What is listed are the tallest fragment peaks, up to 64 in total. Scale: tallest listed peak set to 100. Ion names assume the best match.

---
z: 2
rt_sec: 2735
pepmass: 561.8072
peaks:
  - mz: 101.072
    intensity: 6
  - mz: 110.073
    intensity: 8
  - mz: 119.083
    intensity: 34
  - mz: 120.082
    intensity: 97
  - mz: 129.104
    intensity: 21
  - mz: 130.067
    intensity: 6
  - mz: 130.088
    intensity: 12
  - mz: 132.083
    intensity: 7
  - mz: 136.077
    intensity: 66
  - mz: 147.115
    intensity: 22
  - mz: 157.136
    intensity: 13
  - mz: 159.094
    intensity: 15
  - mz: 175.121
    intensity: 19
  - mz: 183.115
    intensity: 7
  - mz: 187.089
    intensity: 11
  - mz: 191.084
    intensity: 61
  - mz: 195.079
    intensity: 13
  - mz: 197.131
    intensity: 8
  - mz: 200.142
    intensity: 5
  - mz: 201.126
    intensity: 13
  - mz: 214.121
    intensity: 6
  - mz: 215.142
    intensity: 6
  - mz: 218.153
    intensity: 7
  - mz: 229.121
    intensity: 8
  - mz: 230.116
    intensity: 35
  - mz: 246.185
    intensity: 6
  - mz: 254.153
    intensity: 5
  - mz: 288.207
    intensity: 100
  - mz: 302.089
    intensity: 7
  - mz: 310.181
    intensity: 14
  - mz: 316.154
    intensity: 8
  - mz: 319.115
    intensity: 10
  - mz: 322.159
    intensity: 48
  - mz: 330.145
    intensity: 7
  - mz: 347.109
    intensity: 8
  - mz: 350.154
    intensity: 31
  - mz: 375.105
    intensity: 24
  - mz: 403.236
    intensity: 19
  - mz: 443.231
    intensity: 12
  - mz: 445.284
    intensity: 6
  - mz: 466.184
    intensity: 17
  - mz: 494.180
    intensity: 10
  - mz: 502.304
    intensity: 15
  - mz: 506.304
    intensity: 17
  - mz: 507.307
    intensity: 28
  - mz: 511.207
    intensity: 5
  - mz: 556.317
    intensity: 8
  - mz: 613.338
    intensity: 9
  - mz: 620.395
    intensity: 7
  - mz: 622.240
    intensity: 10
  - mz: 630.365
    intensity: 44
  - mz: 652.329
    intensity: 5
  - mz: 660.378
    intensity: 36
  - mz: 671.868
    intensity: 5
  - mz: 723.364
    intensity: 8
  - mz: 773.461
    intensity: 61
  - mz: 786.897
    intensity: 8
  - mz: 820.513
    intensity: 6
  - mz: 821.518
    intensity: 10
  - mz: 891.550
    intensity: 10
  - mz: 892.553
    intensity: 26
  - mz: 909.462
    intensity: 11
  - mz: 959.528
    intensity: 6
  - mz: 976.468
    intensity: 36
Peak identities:
136.077	imm. Y
773.461	y7
322.159	a2
660.378	y6
350.154	b2
147.115	y1
129.104	y1-H2O
159.094	imm. W
201.126	y2-NH3
443.231	internal-LSQN
130.088	y1-NH3
556.317	y5-NH3
218.153	y2
330.145	internal-SQN
101.072	imm. Q
445.284	y4
200.142	y2-H2O
Best hit: YWLSQNIAK - confident, 99%
Formula: C53H79N13O14 | Measured neutral mass: 1121.600 Da | Order taken from the database: Y1-W2, S4-Q5, N6-I7

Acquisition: Conditions of this sample: material: bacterial cells; medium: meat simulation medium; time: exponential growth phase. The peptides result from digestion with trypsin. MS2 spectra: HCD, acquired on Q Exactive HF-X.